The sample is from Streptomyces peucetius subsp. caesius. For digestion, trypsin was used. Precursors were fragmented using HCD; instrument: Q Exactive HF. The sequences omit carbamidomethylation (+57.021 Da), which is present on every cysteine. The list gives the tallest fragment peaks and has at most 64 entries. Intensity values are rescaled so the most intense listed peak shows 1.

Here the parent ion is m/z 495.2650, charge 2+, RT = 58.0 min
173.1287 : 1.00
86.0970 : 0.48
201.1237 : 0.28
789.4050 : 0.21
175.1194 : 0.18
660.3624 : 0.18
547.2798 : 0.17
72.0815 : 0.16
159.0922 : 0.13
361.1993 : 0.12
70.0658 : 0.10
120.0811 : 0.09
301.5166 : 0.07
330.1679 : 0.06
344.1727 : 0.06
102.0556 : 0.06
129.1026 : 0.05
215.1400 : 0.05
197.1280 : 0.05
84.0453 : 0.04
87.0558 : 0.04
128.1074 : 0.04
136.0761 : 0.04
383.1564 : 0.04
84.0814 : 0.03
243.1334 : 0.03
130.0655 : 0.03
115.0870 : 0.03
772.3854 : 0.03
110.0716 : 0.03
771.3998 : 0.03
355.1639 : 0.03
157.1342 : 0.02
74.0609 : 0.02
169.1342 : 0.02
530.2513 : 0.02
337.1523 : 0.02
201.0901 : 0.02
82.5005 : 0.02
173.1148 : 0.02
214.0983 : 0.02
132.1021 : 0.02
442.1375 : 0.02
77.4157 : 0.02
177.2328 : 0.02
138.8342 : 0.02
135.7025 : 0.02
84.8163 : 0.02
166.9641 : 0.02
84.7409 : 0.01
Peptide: SLELWWR (prob. 99%)
Elemental formula: C48H68N12O11 | Share of listed intensity explained: 74% | Cleavages seen: 5 of 6 | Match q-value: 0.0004 | Protein match: 3-oxoacyl-ACP synthase (OGH68_27415, A0ABY6IG39) | Taxon: Streptomyces peucetius
Matched peaks: 175.1194 y1+, 361.1993 y2+, 547.2798 y3+, 660.3624 y4+, 789.4050 y5+, 201.1237 b2+, 330.1679 b3+, 344.1727 y2-NH3+, 530.2513 y3-NH3+, 771.3998 y5-H2O+, 772.3854 y5-NH3+, 173.1287 a2+, 215.1400 internal LE-CO, 243.1334 internal LE, 84.0453 imm(E-H2O), 86.0970 imm(L/I), 102.0556 imm(E), 159.0922 imm(W)